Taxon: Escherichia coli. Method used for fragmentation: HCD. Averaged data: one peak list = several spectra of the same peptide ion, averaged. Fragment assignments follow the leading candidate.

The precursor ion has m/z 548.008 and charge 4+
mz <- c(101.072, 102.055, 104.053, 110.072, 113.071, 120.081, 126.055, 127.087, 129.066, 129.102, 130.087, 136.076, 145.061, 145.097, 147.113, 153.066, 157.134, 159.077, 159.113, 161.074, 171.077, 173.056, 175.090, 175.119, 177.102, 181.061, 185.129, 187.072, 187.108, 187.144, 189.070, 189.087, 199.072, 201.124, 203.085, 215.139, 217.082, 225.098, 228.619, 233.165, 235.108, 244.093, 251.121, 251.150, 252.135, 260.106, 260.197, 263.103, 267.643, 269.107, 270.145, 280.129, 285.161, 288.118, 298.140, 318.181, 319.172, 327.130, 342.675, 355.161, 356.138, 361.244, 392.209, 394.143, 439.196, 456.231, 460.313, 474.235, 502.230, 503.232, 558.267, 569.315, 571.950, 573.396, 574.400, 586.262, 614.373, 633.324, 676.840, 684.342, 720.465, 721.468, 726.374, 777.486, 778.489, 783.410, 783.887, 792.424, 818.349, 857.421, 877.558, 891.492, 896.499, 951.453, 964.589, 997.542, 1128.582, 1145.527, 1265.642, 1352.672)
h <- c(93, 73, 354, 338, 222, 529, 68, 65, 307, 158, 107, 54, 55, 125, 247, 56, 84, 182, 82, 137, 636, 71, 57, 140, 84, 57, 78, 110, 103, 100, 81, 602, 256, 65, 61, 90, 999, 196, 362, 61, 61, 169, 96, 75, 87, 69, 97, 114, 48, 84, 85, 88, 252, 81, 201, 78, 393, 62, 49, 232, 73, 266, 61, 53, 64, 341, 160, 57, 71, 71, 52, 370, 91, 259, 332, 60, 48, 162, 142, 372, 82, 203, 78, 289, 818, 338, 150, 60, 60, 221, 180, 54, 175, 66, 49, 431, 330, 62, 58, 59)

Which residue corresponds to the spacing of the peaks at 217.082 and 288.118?
A difference of 71.036 is observed; it matches alanine (A), residue mass 71.037.

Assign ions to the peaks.
175.119 = y1, 319.172 = y3, 456.231 = y4, 228.619 = y4²⁺, 569.315 = y5, 285.161 = y5²⁺, 684.342 = y6, 342.675 = y6²⁺, 783.410 = y7, 392.209 = y7²⁺, 896.499 = y8, 997.542 = y9, 1128.582 = y10, 1265.642 = y11, 633.324 = y11²⁺, 1352.672 = y12, 676.840 = y12²⁺, 726.374 = y13²⁺, 783.887 = y14²⁺, 857.421 = y15²⁺, 571.950 = y15³⁺, 951.453 = y17²⁺, 217.082 = b2, 288.118 = b3, 199.072 = b2-H2O, 327.130 = b4-H2O, 189.087 = a2, 101.072 = int AG-CO, 129.066 = int AG, 145.061 = int GS, 159.077 = int DA-CO, 159.113 = int VS-CO, 161.074 = int GM-CO, 187.072 = int DA, 187.108 = int VS, 187.144 = int TI-CO, 189.070 = int GM, 215.139 = int TI, 225.098 = int SH, 235.108 = int FD-CO, 244.093 = int DAG, 251.150 = int LH, 260.106 = int AGM, 263.103 = int FD, 269.107 = int HM, 356.138 = int SHM, 394.143 = int MFD, 439.196 = int DVSH, 104.053 = immonium M, 110.072 = immonium H, 120.081 = immonium F

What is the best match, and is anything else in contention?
{"TDAGMFDVSHMTIVDLHGSR": 0.99}

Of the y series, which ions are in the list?
y1, y3, y4, y5, y6, y7, y8, y9, y10, y11, y12, y13, y14, y15 and y17.

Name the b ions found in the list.
b2 and b3.

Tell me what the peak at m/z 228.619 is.
The peak at m/z 228.619 is assigned to y4²⁺, which represents the last 4 residues (HGSR), charge 2+.